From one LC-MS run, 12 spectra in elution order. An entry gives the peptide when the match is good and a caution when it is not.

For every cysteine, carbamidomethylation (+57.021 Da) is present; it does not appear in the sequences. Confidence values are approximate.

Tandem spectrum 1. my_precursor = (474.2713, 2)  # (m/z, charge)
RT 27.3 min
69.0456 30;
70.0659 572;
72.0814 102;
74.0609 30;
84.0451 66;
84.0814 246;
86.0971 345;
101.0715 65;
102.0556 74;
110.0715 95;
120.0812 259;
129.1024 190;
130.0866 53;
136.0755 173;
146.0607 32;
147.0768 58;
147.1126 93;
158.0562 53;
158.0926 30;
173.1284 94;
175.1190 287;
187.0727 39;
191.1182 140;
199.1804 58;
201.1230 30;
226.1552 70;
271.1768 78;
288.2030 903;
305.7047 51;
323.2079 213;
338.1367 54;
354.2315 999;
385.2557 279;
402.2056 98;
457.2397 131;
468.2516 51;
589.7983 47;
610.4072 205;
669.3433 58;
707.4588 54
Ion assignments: 175.1190 y1 +R, 288.2030 y2 +L, 385.2557 y3 +P, 610.4072 y5 +PK, 305.7047 y5++, 707.4588 y6 +P, 354.2315 y6++, 338.1367 b3 +(-17.03)-QEP, 158.0926 y1-NH3, 271.1768 y2-NH3, 84.0451 a1, 226.1552 int. PK, 323.2079 int. PPK, 70.0659 imm(P), 84.0814 imm(K-NH3), 86.0971 imm(L/I), 101.0715 imm(Q), 102.0556 imm(E)
Suggested sequence: (-17.03)-QEPPKPLR
Conf.: highly likely, 95%

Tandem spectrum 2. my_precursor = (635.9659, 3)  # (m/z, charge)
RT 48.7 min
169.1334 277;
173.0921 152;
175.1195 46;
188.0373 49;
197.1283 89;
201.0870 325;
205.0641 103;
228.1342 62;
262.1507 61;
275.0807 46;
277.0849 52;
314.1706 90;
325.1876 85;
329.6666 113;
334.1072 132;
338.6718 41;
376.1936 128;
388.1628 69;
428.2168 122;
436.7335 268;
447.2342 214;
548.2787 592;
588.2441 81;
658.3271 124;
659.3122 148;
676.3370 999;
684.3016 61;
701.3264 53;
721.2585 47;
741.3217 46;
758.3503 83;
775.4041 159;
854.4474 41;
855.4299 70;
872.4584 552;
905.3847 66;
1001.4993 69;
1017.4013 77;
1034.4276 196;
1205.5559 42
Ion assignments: 175.1195 y1 +R, 262.1507 y2 +S, 376.1936 y3 +N, 447.2342 y4 +A, 548.2787 y5 +T, 676.3370 y6 +Q, 338.6718 y6++, 775.4041 y7 +V, 872.4584 y8 +P, 436.7335 y8++, 1001.4993 y9 +E, 1205.5559 y11 +GM(+15.99), 201.0870 b2 +AE, 314.1706 b3 +L, 428.2168 b4 +N, 588.2441 b5 +C, 701.3264 b6 +L, 758.3503 b7 +G, 905.3847 b8 +M(+15.99), 1034.4276 b9 +E, 658.3271 y6-H2O, 659.3122 y6-NH3, 329.6666 y6-H2O++, 854.4474 y8-H2O, 855.4299 y8-NH3, 684.3016 b6-NH3, 741.3217 b7-NH3, 1017.4013 b9-NH3, 173.0921 a2, 169.1334 int. PV-CO, 197.1283 int. PV, 205.0641 int. GM(+15.99), 228.1342 int. LN, 275.0807 int. NC, 277.0849 int. M(+15.99)E, 325.1876 int. PVQ, 334.1072 int. GM(+15.99)E, 388.1628 int. LNC
Suggested sequence: AELNCLGM(+15.99)EPVQTANSR
Conf.: almost certain, 99%

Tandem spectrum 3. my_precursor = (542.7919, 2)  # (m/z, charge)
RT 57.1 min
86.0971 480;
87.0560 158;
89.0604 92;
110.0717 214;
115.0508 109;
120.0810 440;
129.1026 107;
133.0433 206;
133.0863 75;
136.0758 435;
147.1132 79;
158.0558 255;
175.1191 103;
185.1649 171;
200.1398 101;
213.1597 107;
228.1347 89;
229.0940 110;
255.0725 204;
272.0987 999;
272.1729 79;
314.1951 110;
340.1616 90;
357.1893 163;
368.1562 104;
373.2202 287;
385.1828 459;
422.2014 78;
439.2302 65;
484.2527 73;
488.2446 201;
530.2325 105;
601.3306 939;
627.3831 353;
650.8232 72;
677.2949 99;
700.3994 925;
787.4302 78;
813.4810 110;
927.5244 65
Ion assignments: 175.1191 y1 +R, 272.1729 y2 +P, 373.2202 y3 +T, 488.2446 y4 +D, 601.3306 y5 +I, 700.3994 y6 +V, 813.4810 y7 +L, 927.5244 y8 +N, 158.0558 b1 +(+43.01)-N, 272.0987 b2 +N, 385.1828 b3 +L, 484.2527 b4 +V, 255.0725 b2-NH3, 368.1562 b3-NH3, 357.1893 a3, 185.1649 int. LV-CO, 200.1398 int. NL-CO, 213.1597 int. LV, 228.1347 int. NL, 86.0971 imm(L/I), 87.0560 imm(N)
Suggested sequence: (+43.01)-NNLVIDTPR
Conf.: almost certain, 99%

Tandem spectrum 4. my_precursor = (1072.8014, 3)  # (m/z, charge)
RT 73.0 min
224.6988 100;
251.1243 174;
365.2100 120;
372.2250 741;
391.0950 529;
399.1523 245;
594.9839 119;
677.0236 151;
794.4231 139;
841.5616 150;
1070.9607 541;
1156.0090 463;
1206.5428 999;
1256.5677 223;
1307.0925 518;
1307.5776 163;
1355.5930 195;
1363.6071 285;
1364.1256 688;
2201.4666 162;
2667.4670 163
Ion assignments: 372.2250 y3 +PQK, 1070.9607 y19++, 1156.0090 y21++ +GI, 1206.5428 y22++ +T, 1363.6071 y25++ +NTV, 391.0950 b3 +DDC
Suggested sequence: DDCVNTVTGISSGTDGFRSENDTNWDPQK with an M+1 precursor
Conf.: about even, 60%

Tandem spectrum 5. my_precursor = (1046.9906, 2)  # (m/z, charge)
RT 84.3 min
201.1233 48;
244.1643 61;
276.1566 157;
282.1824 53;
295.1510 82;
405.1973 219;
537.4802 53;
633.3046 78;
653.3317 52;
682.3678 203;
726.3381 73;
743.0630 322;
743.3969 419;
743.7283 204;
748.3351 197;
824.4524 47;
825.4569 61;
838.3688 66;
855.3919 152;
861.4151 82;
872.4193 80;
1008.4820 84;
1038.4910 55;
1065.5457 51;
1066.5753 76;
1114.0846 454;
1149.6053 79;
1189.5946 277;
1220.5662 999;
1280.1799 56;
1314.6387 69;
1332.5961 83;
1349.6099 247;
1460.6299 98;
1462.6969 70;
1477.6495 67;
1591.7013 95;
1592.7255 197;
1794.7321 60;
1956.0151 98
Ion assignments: 276.1566 y2 +EK, 405.1973 y3 +E, 633.3046 y5 +DI, 748.3351 y6 +D, 861.4151 y7 +I, 1008.4820 y8 +F, 1220.5662 y10 +PD, 1349.6099 y11 +E, 1477.6495 y12 +Q, 1591.7013 y13 +N, 201.1233 b2 +LS, 872.4193 b8, 1332.5961 y11-NH3, 1460.6299 y12-NH3, 282.1824 b3-H2O, 726.3381 b7-NH3, 855.3919 b8-NH3
Suggested sequence: LSVSNNQEPDFIDDIEEK with an M+1 precursor
Conf.: highly likely, 90%

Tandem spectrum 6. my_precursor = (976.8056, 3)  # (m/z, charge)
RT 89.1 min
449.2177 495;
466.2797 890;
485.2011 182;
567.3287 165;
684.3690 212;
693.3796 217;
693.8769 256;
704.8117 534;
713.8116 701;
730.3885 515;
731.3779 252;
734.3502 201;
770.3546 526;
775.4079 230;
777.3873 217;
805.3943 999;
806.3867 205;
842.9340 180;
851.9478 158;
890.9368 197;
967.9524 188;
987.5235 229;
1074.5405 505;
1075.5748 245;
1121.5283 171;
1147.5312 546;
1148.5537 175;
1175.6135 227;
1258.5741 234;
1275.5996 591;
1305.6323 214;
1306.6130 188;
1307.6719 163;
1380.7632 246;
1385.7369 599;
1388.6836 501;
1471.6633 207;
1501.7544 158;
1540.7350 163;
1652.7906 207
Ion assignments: 466.2797 y4, 567.3287 y5 +T, 730.3885 y6 +Y, 987.5235 y9 +GTV, 1175.6135 y11 +TS, 1385.7369 y13 +PL, 693.3796 y13++, 851.9478 y16++ +PGY, 684.3690 y13-H2O++, 842.9340 y16-H2O++, 1121.5283 b12-H2O, 693.8769 y13++ isotope
Suggested sequence: TSSGSTPLFSSSSPGYPLTSGTVYTPPPR
Conf.: highly likely, 90%
Probable second peptide in the scan: TPGAVNACHLSCSALLQDNIADAVACAK [z=3] - 449.2177 y4, 734.3502 y7, 805.3943 y8, 1275.5996 y12, 1388.6836 y13, 1652.7906 b16

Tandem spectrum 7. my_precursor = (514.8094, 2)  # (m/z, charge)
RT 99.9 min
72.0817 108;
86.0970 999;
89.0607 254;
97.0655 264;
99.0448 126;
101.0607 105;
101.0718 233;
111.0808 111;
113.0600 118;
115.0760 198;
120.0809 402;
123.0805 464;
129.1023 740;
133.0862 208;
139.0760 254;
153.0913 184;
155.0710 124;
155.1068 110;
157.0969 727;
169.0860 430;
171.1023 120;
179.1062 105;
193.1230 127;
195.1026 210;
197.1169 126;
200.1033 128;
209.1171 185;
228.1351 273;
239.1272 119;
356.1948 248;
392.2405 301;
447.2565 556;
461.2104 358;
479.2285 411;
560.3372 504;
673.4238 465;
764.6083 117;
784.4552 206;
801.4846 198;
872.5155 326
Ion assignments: 447.2565 y4, 560.3372 y5 +I, 673.4238 y6 +L, 801.4846 y7 +Q, 872.5155 y8 +A, 157.0969 b1 +(+43.01)-L, 228.1351 b2 +A, 356.1948 b3 +Q, 784.4552 y7-NH3, 392.2405 y7-H2O++, 129.1023 a1, 200.1033 int. AQ, 86.0970 imm(L/I), 101.0718 imm(Q)
Suggested sequence: (+43.01)-LAQLITQAK
Conf.: almost certain, 99%

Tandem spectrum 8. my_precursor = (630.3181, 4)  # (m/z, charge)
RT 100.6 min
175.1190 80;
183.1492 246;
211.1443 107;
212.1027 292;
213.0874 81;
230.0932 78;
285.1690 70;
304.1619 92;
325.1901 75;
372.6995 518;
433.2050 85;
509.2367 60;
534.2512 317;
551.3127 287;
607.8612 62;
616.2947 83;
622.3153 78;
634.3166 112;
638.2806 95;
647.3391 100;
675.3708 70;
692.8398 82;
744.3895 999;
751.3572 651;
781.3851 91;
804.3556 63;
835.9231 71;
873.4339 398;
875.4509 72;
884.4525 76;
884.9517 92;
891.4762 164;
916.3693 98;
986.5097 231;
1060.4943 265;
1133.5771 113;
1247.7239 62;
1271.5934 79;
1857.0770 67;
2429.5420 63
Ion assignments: 175.1190 y1 +R, 304.1619 y2 +E, 433.2050 y3 +E, 534.2512 y4 +T, 647.3391 y5 +I, 744.3895 y6 +P, 372.6995 y6++, 873.4339 y7 +E, 986.5097 y8 +I, 1133.5771 y9 +F, 211.1443 b2 +LP, 622.3153 b7, 751.3572 b8 +E, 1060.4943 b11 +PPD, 1271.5934 b13 +PN, 875.4509 y15-NH3++, 183.1492 a2, 212.1027 int. PN, 213.0874 int. PD, 325.1901 int. PNL, 509.2367 int. PPAAGD, 634.3166 int. PPDPNL
Suggested sequence: LPPAAGDEPPDPNLFIEPITEER with an M+1 precursor
Conf.: highly likely, 85%

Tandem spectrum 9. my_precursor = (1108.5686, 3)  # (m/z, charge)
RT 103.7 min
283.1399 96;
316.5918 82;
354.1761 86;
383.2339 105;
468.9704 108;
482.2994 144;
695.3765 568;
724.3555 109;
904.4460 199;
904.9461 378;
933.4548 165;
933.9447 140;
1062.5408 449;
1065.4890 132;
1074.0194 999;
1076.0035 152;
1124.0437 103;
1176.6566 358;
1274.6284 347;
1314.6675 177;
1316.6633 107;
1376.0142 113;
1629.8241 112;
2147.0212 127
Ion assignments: 1062.5408 y8, 1274.6284 y10 +PD, 904.4460 y16++, 2147.0212 y20, 1074.0194 y20++, 1314.6675 y25++, 695.3765 b7, 1176.6566 b12, 1065.4890 y20-NH3++, 283.1399 int. PGQ, 354.1761 int. PGQA, 482.2994 int. PLTAV, 904.9461 y16++ isotope
Suggested sequence: VEPGQAIPLTAVPGQGPPPGGQPDPELLQFCR with an M+1 precursor
Conf.: about even, 60%

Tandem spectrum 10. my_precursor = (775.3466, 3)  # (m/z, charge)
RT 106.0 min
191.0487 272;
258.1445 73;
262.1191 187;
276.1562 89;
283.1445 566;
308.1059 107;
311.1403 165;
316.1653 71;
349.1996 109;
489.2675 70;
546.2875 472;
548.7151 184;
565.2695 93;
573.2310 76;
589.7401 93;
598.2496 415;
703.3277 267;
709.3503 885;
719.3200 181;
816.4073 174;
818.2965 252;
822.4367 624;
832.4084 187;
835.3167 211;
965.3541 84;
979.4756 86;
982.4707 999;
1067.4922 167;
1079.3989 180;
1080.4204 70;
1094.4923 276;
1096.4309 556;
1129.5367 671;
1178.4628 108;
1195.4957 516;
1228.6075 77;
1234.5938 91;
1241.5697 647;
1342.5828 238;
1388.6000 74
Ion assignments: 276.1562 y2 +EK, 489.2675 y4 +NV, 546.2875 y5 +G, 709.3503 y6 +Y, 822.4367 y7 +L, 982.4707 y8 +C, 1129.5367 y9 +F, 565.2695 y9++, 1228.6075 y10 +V, 1067.4922 y17++, 191.0487 b1 +(+43.01)-M(+15.99), 835.3167 b6, 1096.4309 b8 +FN, 548.7151 b8++, 1195.4957 b9 +V, 598.2496 b9++, 1342.5828 b10 +F, 258.1445 y2-H2O, 818.2965 b6-NH3, 965.3541 b7-NH3, 1079.3989 b8-NH3, 1178.4628 b9-NH3, 589.7401 b9-NH3++, 262.1191 int. FN, 308.1059 int. FC
Suggested sequence: (+43.01)-M(+15.99)NCDRVFNVFCLYGNVEK
Conf.: almost certain, 99%

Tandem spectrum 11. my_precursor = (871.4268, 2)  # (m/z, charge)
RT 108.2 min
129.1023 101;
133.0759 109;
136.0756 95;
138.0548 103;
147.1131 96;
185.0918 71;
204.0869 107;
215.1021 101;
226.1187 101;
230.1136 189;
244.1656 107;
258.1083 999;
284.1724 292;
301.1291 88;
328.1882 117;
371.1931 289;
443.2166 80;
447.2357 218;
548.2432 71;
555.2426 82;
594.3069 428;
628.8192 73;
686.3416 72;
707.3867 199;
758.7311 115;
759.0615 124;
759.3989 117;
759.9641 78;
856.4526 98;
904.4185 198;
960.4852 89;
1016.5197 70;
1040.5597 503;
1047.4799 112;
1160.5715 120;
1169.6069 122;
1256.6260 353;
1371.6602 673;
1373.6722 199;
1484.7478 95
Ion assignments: 147.1131 y1 +K, 284.1724 y2 +H, 447.2357 y3 +Y, 594.3069 y4 +F, 707.3867 y5 +L, 1040.5597 y8 +GYL, 1169.6069 y9 +E, 1256.6260 y10 +S, 628.8192 y10++, 1371.6602 y11 +D, 686.3416 y11++, 1484.7478 y12 +L, 258.1083 b2 +(+43.01)-DV, 371.1931 b3 +L, 129.1023 y1-H2O, 555.2426 b5-H2O, 230.1136 a2, 301.1291 int. YH, 328.1882 int. VLD, 136.0756 imm(Y)
Suggested sequence: (+43.01)-DVLDSEGYLLFYHK
Conf.: almost certain, 99%

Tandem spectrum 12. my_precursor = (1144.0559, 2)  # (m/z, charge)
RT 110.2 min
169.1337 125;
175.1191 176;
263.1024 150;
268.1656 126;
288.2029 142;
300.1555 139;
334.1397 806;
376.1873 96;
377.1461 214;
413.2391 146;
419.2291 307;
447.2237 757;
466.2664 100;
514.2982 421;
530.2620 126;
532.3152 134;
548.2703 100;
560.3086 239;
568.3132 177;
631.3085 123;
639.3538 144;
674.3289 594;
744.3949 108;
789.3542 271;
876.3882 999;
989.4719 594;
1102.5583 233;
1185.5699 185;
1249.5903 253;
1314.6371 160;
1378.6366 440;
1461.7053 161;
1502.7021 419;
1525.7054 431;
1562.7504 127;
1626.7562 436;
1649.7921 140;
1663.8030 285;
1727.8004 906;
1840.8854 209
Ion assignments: 175.1191 y1 +R, 288.2029 y2 +L, 514.2982 y4 +PE, 674.3289 y5 +C, 789.3542 y6 +D, 876.3882 y7 +S, 989.4719 y8 +L, 1102.5583 y9 +I, 1249.5903 y10 +M(+15.99), 1378.6366 y11 +E, 1525.7054 y12 +F, 1626.7562 y13 +T, 1727.8004 y14 +T, 1840.8854 y15 +I, 263.1024 b2 +FD, 334.1397 b3 +A, 447.2237 b4 +L, 560.3086 b5 +I, 1314.6371 y11-CH4SO, 1461.7053 y12-CH4SO, 1562.7504 y13-CH4SO, 1663.8030 y14-CH4SO, 744.3949 b7-H2O, 419.2291 a4, 532.3152 a5, 300.1555 int. DAL, 413.2391 int. DALI
Suggested sequence: FDALITTFEM(+15.99)ILSDCPELR
Conf.: almost certain, 99%

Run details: Organism of origin: Homo sapiens. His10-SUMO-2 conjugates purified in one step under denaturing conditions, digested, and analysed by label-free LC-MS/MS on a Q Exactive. Sample details: strain: U2OS; extract: His10-SUMO-2 conjugate purification (denaturing). The sample was digested using trypsin. The experiment used HCD for fragmentation.